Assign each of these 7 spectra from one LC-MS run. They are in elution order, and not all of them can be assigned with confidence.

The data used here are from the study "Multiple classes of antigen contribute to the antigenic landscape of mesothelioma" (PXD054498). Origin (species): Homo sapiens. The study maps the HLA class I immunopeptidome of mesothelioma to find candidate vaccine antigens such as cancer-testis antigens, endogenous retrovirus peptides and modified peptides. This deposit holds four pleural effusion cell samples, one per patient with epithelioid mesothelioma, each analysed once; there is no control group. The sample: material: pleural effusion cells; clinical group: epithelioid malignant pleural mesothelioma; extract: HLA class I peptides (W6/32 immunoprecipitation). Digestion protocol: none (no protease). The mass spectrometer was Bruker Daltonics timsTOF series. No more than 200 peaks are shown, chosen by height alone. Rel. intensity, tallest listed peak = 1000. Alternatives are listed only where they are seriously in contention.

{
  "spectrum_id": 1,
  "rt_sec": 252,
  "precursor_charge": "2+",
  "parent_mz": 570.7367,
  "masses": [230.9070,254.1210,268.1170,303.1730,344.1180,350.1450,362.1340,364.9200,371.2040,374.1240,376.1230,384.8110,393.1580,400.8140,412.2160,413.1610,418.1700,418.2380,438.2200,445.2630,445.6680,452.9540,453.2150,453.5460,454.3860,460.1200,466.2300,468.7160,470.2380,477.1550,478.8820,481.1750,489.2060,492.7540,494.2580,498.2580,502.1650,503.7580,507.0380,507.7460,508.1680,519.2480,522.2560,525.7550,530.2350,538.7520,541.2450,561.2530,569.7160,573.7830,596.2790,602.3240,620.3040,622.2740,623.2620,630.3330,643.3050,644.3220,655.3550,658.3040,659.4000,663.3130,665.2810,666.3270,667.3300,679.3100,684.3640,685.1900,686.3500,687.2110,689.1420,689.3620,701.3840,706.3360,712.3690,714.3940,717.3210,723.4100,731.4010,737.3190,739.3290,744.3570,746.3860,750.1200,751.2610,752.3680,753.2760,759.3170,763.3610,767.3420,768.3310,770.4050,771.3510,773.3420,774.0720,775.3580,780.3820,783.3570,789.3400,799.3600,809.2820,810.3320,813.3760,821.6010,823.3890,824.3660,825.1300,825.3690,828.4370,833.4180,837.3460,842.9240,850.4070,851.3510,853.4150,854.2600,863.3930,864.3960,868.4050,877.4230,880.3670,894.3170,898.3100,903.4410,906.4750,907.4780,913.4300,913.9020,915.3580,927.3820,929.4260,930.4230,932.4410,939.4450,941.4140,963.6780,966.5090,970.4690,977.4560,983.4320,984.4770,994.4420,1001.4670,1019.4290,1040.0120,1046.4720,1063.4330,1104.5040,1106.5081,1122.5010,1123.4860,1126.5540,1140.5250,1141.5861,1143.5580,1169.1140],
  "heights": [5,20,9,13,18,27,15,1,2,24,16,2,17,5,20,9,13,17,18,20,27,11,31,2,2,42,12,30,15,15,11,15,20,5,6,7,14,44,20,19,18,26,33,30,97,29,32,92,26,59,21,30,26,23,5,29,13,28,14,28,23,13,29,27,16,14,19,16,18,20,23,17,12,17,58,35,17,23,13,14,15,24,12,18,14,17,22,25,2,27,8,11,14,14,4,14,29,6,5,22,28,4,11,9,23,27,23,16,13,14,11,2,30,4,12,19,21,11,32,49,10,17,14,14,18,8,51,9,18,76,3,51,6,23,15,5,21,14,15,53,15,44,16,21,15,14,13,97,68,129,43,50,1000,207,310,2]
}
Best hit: unassigned

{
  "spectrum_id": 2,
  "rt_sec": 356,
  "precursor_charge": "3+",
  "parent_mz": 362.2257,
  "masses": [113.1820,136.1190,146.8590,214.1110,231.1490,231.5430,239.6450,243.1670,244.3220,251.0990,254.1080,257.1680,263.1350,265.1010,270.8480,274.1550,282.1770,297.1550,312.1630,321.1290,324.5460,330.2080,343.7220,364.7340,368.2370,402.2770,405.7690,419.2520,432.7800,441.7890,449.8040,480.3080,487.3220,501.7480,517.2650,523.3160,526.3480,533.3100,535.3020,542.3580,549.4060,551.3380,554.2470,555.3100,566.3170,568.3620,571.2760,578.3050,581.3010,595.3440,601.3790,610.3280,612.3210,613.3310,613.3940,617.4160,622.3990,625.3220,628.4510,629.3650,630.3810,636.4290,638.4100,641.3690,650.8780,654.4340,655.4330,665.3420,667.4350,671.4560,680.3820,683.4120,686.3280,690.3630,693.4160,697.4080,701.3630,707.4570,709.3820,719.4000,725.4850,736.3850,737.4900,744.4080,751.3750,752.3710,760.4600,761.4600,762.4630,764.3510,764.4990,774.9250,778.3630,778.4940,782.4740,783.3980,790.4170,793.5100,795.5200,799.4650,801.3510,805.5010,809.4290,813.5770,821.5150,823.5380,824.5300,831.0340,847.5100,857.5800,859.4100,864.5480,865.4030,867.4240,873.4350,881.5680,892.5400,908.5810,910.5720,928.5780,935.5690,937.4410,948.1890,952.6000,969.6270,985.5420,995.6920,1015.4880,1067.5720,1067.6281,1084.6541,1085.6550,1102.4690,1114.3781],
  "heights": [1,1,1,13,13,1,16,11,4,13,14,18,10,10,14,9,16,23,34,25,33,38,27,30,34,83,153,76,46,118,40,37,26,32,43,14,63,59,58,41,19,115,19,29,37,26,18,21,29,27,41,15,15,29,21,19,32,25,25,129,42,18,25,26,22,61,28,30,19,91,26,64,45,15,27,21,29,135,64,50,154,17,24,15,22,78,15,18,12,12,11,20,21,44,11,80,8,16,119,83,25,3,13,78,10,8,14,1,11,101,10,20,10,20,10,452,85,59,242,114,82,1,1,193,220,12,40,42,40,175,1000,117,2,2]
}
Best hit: DAARIRVKR
Chance of being right: 0.75
Peak identities:
402.2770 y3
671.4560 y5
449.8040 y7²⁺
969.6270 y8
683.4120 b6
782.4740 b7
910.5720 b8
654.4340 y5-NH3
405.7690 y6-NH3²⁺
881.5680 y7-NH3
952.6000 y8-NH3
892.5400 b8-H2O
1084.6541 precursor
655.4330 y5-NH3+i
1085.6550 precursor+i

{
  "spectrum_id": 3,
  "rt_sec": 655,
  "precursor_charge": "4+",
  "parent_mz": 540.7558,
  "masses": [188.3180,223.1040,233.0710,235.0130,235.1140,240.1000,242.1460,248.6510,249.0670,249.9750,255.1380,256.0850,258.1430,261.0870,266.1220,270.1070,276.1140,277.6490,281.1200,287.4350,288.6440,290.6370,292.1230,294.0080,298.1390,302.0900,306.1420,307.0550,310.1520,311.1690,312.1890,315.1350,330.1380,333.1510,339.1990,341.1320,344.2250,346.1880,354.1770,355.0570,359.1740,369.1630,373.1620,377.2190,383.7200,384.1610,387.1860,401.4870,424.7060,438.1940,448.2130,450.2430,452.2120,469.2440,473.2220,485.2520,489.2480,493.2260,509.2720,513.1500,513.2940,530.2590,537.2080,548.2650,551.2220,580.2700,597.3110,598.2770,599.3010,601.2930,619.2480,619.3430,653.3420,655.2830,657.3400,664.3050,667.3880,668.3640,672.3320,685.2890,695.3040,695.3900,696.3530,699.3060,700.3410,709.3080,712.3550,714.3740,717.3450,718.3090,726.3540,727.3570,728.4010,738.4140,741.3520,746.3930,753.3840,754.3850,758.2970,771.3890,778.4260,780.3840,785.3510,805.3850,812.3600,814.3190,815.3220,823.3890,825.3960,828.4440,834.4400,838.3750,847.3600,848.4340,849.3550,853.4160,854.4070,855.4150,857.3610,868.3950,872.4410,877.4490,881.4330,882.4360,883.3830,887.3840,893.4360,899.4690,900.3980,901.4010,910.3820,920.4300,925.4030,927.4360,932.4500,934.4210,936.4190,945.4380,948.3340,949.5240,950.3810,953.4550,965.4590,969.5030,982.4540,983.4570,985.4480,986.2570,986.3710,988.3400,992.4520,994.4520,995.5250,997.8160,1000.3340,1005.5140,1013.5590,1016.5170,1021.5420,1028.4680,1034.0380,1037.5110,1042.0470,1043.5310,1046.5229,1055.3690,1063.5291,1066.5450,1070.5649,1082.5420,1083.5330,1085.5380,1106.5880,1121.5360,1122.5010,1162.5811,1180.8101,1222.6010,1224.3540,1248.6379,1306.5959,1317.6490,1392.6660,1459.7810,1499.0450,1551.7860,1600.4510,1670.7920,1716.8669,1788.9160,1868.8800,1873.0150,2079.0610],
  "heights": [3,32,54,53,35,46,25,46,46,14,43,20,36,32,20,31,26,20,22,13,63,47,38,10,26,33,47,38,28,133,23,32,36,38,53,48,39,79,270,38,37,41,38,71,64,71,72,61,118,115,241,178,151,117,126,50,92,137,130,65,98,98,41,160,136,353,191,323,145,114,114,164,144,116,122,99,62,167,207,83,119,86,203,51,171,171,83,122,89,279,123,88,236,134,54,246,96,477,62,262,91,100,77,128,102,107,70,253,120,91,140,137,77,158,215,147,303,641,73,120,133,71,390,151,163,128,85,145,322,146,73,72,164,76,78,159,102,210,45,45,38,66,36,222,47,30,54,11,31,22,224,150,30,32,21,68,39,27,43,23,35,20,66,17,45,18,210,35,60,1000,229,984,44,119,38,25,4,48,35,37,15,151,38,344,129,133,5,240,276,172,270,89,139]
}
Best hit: none found

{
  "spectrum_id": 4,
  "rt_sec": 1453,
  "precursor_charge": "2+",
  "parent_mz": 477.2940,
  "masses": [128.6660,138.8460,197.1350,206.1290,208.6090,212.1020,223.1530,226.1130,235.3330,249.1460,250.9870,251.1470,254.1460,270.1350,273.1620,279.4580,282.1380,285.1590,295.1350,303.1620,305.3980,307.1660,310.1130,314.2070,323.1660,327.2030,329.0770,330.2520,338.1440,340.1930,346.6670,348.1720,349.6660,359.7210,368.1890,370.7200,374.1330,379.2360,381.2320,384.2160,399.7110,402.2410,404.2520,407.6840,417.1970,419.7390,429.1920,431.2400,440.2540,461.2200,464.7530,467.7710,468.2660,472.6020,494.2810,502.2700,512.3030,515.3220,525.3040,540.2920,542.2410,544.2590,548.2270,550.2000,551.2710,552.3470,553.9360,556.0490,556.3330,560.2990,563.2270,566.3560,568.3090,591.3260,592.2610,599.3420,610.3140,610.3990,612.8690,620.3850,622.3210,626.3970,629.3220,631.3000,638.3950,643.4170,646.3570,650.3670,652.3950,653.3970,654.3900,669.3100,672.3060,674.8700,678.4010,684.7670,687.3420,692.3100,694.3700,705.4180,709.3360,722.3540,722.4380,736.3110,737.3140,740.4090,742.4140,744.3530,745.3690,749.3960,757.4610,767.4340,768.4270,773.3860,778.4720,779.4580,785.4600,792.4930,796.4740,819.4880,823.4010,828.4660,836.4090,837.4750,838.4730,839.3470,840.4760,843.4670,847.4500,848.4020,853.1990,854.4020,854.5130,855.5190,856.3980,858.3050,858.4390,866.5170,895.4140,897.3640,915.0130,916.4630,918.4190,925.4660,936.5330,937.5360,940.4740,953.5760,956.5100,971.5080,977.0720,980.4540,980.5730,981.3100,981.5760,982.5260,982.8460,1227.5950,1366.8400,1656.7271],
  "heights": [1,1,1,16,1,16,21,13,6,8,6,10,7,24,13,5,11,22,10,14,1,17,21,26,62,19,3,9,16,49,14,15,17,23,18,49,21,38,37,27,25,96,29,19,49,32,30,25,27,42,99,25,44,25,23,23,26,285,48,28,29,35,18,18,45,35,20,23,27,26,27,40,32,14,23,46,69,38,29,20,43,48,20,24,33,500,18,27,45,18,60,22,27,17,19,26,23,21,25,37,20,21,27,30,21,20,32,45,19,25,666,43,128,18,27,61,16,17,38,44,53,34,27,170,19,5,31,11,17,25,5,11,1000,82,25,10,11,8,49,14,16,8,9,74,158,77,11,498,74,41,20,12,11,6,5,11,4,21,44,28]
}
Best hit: VPNKIINR
Chance of being right: 0.95
Mods: none
Formula: C42H76N14O11
Protein: Gamma-interferon-inducible protein 16 (IFI16, Q16666)
Position in protein: 290-297
Residues the ladder does not order: I6-N7
Peak identities:
402.2410 y3
515.3220 y4
643.4170 y5
757.4610 y6
379.2360 y6²⁺
854.5130 y7
552.3470 b5
779.4580 b7
626.3970 y5-NH3
370.7200 y6-NH3²⁺
837.4750 y7-NH3
381.2320 b7-H2O²⁺
953.5760 precursor
212.1020 int PN
340.1930 int PNK
566.3560 int PNKII
838.4730 y7-NH3+i
855.5190 y7+i

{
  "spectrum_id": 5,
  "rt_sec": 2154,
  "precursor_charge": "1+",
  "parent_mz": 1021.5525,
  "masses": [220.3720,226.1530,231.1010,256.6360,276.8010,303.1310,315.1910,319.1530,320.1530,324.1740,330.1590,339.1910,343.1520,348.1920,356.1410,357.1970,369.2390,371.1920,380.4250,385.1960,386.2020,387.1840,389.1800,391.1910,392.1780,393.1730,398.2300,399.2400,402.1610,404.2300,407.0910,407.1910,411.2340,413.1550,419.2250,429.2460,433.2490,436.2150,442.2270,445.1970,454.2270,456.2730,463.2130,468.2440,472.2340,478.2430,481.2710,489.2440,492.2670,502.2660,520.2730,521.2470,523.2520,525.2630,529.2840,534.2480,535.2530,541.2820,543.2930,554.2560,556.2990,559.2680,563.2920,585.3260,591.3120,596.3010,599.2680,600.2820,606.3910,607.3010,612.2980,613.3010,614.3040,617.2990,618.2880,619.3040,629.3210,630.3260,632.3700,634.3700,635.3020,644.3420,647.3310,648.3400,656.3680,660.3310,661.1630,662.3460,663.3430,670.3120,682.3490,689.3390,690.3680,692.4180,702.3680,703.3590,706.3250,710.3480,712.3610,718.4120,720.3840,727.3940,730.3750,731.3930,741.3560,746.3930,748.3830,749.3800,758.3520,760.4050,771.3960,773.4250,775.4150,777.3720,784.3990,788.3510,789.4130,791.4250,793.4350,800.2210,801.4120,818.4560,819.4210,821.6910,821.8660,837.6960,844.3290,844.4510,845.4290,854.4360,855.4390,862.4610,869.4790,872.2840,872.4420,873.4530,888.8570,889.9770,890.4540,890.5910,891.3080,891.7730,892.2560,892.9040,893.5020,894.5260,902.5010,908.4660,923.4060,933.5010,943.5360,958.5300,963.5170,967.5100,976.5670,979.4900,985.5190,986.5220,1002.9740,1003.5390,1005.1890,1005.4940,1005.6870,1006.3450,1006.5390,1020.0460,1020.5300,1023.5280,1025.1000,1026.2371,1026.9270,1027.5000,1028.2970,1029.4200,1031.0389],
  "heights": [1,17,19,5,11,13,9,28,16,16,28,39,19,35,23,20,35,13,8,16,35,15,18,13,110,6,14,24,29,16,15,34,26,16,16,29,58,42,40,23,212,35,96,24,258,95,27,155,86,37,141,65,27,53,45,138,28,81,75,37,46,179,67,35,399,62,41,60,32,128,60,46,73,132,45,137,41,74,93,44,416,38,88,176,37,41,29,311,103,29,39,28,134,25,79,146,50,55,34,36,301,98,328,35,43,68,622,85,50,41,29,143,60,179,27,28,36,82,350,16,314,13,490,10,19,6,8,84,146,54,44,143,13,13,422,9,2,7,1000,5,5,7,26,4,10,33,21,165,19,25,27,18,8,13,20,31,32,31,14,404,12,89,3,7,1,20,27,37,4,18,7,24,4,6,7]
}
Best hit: EVKDYLAAI
Chance of being right: 0.80
Other possibilities: LDYKDLAAI - 0.05
The evidence is split between these peptides.
Peak identities (first sequence):
793.4350 y7
472.2340 b4
635.3020 b5
748.3830 b6
819.4210 b7
890.4540 b8
647.3310 y6-H2O
775.4150 y7-H2O
454.2270 b4-H2O
617.2990 b5-H2O
618.2880 b5-NH3
730.3750 b6-H2O
801.4120 b7-H2O
872.4420 b8-H2O
607.3010 a5
720.3840 a6
791.4250 a7
862.4610 a8
1003.5390 precursor-H2O
348.1920 int YLA
392.1780 int DYL
407.1910 int KDY
419.2250 int YLAA
463.2130 int DYLA
520.2730 int KDYL
749.3800 b6+i
873.4530 b8-H2O+i

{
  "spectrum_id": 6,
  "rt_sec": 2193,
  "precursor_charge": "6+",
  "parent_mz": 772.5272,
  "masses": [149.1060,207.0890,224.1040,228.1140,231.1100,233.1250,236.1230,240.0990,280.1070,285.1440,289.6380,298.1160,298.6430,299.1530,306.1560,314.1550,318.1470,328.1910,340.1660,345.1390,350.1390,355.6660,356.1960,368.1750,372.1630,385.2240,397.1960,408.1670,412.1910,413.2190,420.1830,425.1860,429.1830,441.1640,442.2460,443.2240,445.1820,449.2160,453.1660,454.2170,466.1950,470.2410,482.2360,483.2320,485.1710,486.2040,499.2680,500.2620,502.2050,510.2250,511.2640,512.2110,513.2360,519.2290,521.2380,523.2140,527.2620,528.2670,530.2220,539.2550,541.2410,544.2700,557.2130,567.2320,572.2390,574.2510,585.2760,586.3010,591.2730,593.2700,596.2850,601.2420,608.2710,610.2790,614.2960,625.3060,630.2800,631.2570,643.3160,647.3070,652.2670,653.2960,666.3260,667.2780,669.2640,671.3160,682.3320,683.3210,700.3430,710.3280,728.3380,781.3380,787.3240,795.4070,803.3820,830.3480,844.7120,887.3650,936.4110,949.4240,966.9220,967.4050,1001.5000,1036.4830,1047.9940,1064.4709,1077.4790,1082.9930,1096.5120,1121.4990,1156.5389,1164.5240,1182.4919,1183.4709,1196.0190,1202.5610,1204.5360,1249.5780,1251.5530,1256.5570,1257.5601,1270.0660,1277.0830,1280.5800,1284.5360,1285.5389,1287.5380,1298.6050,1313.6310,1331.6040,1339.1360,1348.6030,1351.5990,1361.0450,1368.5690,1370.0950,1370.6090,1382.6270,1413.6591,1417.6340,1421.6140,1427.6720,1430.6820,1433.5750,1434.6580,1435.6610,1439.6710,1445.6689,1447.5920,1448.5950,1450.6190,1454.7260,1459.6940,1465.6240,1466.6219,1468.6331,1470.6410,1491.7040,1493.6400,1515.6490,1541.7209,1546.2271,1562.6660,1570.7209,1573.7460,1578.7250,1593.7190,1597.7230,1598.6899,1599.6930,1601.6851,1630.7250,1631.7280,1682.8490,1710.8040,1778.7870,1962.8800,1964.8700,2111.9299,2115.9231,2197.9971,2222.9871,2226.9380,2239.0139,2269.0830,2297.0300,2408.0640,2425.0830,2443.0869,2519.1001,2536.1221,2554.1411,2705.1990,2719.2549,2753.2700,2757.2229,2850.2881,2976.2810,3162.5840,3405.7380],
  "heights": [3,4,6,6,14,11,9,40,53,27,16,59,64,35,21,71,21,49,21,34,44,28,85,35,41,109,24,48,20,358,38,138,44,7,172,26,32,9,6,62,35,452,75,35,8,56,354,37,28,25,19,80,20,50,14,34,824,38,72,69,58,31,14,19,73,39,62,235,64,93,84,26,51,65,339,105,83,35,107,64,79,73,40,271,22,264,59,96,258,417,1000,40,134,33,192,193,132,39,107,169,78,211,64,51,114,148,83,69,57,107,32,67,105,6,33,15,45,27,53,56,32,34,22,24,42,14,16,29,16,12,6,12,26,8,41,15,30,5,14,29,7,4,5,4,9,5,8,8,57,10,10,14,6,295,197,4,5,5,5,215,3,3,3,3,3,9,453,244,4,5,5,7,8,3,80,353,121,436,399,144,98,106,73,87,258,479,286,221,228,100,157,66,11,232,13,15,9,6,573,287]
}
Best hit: no peptide assigned

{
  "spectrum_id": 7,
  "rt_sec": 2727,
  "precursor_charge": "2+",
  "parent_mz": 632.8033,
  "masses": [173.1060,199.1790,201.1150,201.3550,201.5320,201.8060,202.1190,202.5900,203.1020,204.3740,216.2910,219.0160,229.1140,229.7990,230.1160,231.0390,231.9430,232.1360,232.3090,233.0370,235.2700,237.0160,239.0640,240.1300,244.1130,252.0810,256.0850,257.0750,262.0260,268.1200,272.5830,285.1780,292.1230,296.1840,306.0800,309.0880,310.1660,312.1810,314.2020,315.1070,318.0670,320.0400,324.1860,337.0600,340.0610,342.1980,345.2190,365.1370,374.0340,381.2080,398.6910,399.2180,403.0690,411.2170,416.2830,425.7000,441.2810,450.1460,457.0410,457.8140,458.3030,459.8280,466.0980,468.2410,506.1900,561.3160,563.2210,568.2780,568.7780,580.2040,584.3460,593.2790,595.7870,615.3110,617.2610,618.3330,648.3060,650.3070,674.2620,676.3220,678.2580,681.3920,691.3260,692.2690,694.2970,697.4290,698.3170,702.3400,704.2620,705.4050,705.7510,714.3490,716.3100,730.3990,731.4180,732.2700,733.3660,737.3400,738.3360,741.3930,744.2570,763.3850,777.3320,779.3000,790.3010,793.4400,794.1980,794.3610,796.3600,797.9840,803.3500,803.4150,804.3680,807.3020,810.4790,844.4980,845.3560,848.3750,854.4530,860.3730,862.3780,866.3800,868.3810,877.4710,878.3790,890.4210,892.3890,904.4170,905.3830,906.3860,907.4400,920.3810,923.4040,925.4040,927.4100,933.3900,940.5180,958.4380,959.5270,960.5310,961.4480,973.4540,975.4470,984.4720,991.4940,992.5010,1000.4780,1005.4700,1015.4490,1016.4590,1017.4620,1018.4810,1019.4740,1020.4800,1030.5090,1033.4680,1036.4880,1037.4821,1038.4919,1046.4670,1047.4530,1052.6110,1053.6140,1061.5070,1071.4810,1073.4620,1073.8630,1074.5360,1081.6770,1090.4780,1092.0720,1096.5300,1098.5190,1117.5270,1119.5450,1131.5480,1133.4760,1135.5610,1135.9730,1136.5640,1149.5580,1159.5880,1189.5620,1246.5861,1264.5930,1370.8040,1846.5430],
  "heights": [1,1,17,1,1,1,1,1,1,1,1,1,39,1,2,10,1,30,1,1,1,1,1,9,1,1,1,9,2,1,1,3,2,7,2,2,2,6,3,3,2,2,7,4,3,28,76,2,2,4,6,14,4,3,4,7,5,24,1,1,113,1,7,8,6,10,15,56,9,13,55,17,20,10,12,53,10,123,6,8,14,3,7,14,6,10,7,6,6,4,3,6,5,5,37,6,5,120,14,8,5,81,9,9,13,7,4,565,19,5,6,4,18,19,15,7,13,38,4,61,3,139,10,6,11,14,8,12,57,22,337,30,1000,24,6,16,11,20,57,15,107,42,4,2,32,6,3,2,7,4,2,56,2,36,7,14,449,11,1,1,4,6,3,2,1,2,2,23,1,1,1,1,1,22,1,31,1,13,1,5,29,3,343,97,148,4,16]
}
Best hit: no peptide assigned